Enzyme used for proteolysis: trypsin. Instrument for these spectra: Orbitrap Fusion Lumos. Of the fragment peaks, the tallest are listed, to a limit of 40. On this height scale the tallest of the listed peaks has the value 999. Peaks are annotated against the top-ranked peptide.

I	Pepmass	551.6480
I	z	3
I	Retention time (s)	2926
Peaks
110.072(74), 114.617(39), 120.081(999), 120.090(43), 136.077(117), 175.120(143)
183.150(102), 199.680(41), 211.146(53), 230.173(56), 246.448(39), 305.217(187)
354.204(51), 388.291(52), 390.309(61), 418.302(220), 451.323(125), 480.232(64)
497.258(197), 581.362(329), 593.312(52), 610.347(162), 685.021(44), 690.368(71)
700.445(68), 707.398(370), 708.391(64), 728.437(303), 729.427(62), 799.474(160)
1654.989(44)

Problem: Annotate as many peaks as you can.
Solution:
| m/z | ion |
|---|---|
| 175.120 | y1 |
| 497.258 | y4 |
| 610.347 | y5 |
| 707.398 | y6 |
| 354.204 | y6^2 |
| 418.302 | b1 |
| 581.362 | b2 |
| 728.437 | b3 |
| 799.474 | b4 |
| 480.232 | y4-NH3 |
| 690.368 | y6-NH3 |
| 390.309 | a1 |
| 700.445 | a3 |
| 183.150 | int PL-CO |
| 211.146 | int PL |
| 110.072 | H immonium |
| 120.081 | F immonium |
| 136.077 | Y immonium |
| 305.217 | cleaved tag |

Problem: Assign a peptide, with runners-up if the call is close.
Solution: [TMTpro]-IYFAFPLANHR, probability 0.99

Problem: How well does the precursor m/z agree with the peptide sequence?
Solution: Calc. m/z 551.6459, error +3.8 ppm.

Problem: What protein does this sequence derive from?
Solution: GPI inositol-deacylase (Pgap1, Q3UUQ7), residues 368 to 378.

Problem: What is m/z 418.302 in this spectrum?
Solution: m/z 418.302 is identified as b1, representing the first residue (I), charge 1+.